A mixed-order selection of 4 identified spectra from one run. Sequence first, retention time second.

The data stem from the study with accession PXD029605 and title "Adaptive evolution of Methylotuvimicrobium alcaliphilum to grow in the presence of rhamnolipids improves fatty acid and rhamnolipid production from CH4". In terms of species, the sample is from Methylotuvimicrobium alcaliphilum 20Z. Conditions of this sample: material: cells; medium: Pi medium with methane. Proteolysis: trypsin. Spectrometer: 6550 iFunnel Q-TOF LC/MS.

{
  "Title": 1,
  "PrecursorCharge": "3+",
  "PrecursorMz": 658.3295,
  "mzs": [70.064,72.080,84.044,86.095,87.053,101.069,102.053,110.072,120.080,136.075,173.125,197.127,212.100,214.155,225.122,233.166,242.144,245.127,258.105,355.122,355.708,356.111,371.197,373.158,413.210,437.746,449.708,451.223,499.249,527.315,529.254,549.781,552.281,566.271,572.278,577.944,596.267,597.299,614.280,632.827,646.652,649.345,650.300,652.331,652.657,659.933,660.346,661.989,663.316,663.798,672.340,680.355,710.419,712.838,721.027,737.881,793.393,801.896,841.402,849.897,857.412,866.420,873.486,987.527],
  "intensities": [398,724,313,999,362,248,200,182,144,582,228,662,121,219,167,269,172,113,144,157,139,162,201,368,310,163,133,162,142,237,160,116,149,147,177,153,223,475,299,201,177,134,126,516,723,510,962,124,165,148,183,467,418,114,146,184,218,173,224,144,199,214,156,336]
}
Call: QLEQDPFQNYLALHEK [0.99]
Peak labels: P immonium = 70.06, E-H2O immonium = 84.04, L/I immonium = 86.10, E immonium = 102.05, H immonium = 110.07, F immonium = 120.08, Y immonium = 136.08, a2 = 214.16, b2-NH3 = 225.12, internal PF = 245.13, y6 2+ = 355.71, b3 = 371.20, y3 = 413.21, b4 = 499.25, y9-NH3 2+ = 549.78, b5-H2O = 596.27, b5 = 614.28, precursor-H2O 3+ = 652.33, precursor-NH3 3+ = 652.66, y11 2+ = 680.36, y6 = 710.42, y12 2+ = 737.88, y13-NH3 2+ = 793.39, y13 2+ = 801.90, y14-H2O 2+ = 857.41, y14 2+ = 866.42, y7 = 873.49, y8 = 987.53
RT (min): 40.7

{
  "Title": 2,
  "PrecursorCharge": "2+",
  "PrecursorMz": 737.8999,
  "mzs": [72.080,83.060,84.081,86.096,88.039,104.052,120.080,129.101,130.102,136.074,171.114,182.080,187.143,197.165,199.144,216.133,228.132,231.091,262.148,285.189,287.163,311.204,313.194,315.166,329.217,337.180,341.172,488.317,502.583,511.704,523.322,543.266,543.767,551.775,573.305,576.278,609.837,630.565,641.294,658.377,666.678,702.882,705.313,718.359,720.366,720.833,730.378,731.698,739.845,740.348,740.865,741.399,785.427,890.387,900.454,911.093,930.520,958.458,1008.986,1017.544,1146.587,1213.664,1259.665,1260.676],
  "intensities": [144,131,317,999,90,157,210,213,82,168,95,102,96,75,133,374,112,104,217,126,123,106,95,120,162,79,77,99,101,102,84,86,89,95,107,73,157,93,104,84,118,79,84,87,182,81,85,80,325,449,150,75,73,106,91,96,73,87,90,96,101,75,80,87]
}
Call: SKLESLVDDLIDK [0.99]
Peak labels: V immonium = 72.08, K-NH3 immonium = 84.08, L/I immonium = 86.10, D immonium = 88.04, y1-H2O = 129.10, b2 = 216.13, b3-H2O = 311.20, b3 = 329.22, b6 = 658.38, y6 = 718.36, y8 = 930.52, y9 = 1017.54, y10 = 1146.59, b11 = 1213.66, y11 = 1259.67, y11 13C = 1260.68
RT (min): 52.5

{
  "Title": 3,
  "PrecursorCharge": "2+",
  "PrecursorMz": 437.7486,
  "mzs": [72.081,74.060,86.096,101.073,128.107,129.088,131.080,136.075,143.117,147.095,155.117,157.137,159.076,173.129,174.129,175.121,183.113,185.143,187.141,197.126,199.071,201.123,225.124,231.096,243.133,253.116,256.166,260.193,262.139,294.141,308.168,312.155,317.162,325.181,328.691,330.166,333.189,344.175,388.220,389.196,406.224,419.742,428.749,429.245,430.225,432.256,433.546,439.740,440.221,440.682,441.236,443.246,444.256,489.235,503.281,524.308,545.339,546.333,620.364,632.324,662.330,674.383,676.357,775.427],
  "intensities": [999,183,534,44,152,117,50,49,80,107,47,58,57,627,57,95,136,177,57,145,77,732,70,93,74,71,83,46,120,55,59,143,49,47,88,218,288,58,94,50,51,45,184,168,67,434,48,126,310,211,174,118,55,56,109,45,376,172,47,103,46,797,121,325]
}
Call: VTELVSAR [0.90]
Peak labels: V immonium = 72.08, T immonium = 74.06, L/I immonium = 86.10, internal SA-CO = 131.08, internal SA = 159.08, a2 = 173.13, y1 = 175.12, b2-H2O = 183.11, b2 = 201.12, internal EL-H2O = 225.12, internal TE = 231.10, internal EL = 243.13, b3-H2O = 312.16, y6-H2O 2+ = 328.69, b3 = 330.17, y3 = 333.19, y7 2+ = 388.22, precursor-H2O 2+ = 428.75, precursor-NH3 2+ = 429.25, y4 = 432.26, b4 = 443.25, b5-H2O = 524.31, y5 = 545.34, y6 = 674.38, y7 = 775.43
RT (min): 8.3

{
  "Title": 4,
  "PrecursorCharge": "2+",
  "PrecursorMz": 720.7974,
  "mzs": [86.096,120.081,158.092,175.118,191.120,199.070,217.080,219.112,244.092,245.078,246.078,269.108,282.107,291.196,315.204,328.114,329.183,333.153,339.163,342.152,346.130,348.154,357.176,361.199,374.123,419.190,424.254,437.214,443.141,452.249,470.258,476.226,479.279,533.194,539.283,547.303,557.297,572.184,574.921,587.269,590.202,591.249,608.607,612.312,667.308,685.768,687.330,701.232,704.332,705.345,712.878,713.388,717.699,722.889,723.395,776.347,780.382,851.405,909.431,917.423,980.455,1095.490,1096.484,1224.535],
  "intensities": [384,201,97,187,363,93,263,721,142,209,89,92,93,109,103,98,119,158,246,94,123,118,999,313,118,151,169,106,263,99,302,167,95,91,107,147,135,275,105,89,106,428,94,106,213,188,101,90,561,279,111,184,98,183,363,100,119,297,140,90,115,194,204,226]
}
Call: ESEDEFLDDWR [0.99]
Peak labels: L/I immonium = 86.10, F immonium = 120.08, y1-NH3 = 158.09, y1 = 175.12, b2-H2O = 199.07, b2 = 217.08, b3-H2O = 328.11, b3 = 346.13, y2 = 361.20, b4-H2O = 443.14, y3 = 476.23, b5-H2O = 572.18, b5 = 590.20, y4 = 591.25, y5 = 704.33, y6 = 851.41, y7 = 980.46, y8 = 1095.49, y8 13C = 1096.48, y9 = 1224.54
RT (min): 33.6